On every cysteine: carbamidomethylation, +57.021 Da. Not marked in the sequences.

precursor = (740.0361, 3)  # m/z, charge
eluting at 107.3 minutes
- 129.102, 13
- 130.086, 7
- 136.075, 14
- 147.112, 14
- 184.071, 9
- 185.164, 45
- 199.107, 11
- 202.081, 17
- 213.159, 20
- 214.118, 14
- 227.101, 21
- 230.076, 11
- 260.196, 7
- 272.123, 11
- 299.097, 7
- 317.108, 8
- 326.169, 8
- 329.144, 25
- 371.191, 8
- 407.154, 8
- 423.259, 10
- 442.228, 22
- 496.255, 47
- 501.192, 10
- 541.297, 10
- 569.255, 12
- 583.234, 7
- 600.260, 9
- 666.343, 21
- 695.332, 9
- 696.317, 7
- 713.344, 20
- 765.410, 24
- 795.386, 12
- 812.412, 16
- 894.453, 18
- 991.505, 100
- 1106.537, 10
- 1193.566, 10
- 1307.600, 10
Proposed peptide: LVNDVGDVVNSDPEVNEYLK
ID confidence: 99%
PTMs: none; Chemical formula: C96H152N24O36; Monoisotopic mass: 2217.0801 Da; Cleavages seen: 15 of 19; Order not fixed by the main ion series: L1-V2, N3-D4, G6-D7, N16-E17
Fragment annotation:
129.102  y1-H2O
130.086  y1-NH3
136.075  imm. Y
147.112  y1
184.071  int NS-H2O
185.164  a2
199.107  int PE-CO
202.081  int NS
213.159  b2
214.118  int VN
227.101  int PE
230.076  int ND
260.196  y2
272.123  int DVG
299.097  int NSD-H2O
317.108  int NSD
326.169  int PEV
329.144  int VND
371.191  int VGDV
407.154  int NEY
423.259  y3
442.228  b4
496.255  y8²⁺
541.297  b5
569.255  int PEVNE
666.343  y5
695.332  b7-H2O
696.317  b7-NH3
713.344  b7
765.410  y6
795.386  b8-NH3
812.412  b8
894.453  y7
991.505  y8
1106.537  y9
1193.566  y10
1307.600  y11

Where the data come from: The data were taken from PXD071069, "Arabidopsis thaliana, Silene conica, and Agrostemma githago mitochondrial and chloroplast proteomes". The sample: organism: Arabidopsis thaliana; strain: Col-0; material: purified chloroplasts from rosette leaves; time: about 9 weeks after sowing; medium: potting mix, short day (10 h light); extract: PreOmics iST lysis, S-trap tryptic digest. Proteins were cut into peptides with trypsin. Instrument used: Q Exactive HF. Fragmentation used: HCD.